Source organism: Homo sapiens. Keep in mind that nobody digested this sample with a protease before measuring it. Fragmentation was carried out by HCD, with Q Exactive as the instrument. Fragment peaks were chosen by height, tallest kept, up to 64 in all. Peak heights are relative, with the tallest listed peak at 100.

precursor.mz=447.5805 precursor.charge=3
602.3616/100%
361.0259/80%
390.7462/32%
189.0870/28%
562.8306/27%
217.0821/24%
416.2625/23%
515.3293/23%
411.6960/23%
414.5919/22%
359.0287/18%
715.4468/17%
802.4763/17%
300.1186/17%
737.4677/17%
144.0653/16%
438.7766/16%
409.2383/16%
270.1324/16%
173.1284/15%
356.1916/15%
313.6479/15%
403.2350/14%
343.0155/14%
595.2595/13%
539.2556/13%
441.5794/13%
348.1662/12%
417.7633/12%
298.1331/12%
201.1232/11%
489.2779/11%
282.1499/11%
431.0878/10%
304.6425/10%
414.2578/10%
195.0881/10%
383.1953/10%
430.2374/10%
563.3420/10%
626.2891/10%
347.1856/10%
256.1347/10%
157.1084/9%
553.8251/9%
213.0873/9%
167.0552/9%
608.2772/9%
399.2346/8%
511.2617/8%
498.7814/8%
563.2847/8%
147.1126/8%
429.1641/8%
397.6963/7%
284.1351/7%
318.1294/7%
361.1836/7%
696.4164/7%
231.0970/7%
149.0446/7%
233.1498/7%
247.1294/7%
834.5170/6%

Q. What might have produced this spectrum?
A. DTKGHSLSVQRL (near certain, 99%)

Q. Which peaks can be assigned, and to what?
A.
  189.0870 a2
  217.0821 b2
  270.1324 b5^2
  304.6425 b6-18^2
  313.6479 b6^2
  361.1836 b7-18^2
  399.2346 y3-17
  409.2383 y11^3
  416.2625 y3
  441.5794 precursor-18^3
  498.7814 y9^2
  511.2617 a5
  515.3293 y4
  539.2556 b5
  553.8251 y10-18^2
  562.8306 y10^2
  602.3616 y5
  608.2772 b6-18
  626.2891 b6
  715.4468 y6
  802.4763 y7